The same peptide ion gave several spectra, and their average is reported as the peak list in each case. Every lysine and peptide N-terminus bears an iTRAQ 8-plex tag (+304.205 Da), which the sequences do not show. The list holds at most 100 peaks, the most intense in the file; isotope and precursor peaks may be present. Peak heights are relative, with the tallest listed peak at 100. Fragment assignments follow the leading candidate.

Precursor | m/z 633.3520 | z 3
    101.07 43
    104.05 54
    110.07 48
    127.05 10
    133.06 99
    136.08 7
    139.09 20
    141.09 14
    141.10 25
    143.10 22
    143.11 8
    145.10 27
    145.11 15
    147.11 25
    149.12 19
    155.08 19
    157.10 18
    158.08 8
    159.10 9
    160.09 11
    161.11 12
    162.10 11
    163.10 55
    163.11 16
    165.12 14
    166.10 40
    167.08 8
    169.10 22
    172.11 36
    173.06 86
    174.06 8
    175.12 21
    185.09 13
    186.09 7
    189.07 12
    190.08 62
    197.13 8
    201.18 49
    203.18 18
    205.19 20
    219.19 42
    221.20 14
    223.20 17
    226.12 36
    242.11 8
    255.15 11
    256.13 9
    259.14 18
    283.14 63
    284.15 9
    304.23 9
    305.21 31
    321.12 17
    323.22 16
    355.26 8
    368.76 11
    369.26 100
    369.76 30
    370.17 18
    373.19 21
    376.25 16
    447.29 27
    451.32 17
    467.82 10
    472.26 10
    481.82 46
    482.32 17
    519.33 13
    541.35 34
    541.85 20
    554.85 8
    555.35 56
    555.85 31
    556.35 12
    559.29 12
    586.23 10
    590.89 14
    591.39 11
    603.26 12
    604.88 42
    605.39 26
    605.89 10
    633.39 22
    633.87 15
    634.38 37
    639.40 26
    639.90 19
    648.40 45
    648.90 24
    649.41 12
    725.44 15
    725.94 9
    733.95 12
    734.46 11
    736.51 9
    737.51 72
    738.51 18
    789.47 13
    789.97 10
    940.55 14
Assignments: 133.06 is y1 +N; 190.08 is y2 +G; 321.12 is y3 +M; 603.26 is y6 +PGQ; 737.51 is b1 +K; 369.26 is b1 2+; 481.82 is b3 2+ +PQ; 555.35 is b4 2+ +F; 604.88 is b5 2+ +V; 648.40 is b6 2+ +S; 725.44 is b8 2+ +PG; 789.47 is b9 2+ +Q; 173.06 is y2-NH3; 586.23 is y6-NH3; 639.40 is b6-H2O 2+; 242.11 is int SPG; 283.14 is int PGQ; 370.17 is int SPGQ; 373.19 is int PQF; 472.26 is int PQFV; 559.29 is int PQFVS; 101.07 is Q immonium; 104.05 is M immonium; 305.21 is tag ion; 174.06 is y2-NH3 isotope; 284.15 is int PGQ isotope; 369.76 is b1 2+ isotope; 482.32 is b3 2+ isotope; 555.85 is b4 2+ isotope; 556.35 is b4 2+ 2nd isotope; 605.39 is b5 2+ isotope; 605.89 is b5 2+ 2nd isotope; 639.90 is b6-H2O 2+ isotope; 648.90 is b6 2+ isotope; 649.41 is b6 2+ 2nd isotope; 725.94 is b8 2+ isotope; 738.51 is b1 isotope; 789.97 is b9 2+ isotope
First choice: KPQFVSPGQMGN [high]
Mods: only the fixed ones
Formula: C70[13C]14H136N22[15N]2O23S
Theoretical neutral mass: 1897.0341 Da
Bonds covered: 9 of 11
From protein: 2-dehydro-3-deoxyphosphooctonate aldolase (kdsA, P0A715)
Protein positions: 139-150
Residues the ladder does not order: P2-Q3, P7-G8

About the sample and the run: Origin (species): Escherichia coli. Fragmentation mode: HCD.